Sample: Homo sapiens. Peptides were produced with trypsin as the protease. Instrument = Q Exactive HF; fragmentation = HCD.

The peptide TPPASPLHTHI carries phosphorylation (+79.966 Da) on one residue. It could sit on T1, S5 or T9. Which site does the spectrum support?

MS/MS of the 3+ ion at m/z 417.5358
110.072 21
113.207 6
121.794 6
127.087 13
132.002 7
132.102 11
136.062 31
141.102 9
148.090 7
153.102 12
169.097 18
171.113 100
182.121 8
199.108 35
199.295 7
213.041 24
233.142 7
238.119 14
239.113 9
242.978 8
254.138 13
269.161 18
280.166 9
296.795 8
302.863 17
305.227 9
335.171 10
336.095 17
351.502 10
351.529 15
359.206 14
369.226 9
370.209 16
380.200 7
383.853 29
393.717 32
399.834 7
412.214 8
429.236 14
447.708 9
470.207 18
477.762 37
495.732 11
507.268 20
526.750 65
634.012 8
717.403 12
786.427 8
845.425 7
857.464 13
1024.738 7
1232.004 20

Modification site S5, peptide TPPAS(+79.97)PLHTHI. S5 fits b2 at 199.108 and y9^2+ at 526.750; the alternative, T1, fails to. y6^2+ at 359.206, y3 at 370.209 and y4 at 507.268 will fit S5 but will not fit T9.

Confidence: 99%
Peak assignments:
171.113 a2
526.750 y9^2+
477.762 y9-H3PO4^2+
199.108 b2
393.717 y7-H3PO4^2+
383.853 y10^3+
110.072 Imm-H
507.268 y4
169.097 int PA
269.161 y2
336.095 int PAS(+79.97)
370.209 y3
429.236 y8-H3PO4^2+
359.206 y6^2+
254.138 y4^2+
857.464 y8-H3PO4
717.403 y6
132.102 y1
351.502 y9^3+
141.102 int PA-CO
239.113 int HT
786.427 y7-H3PO4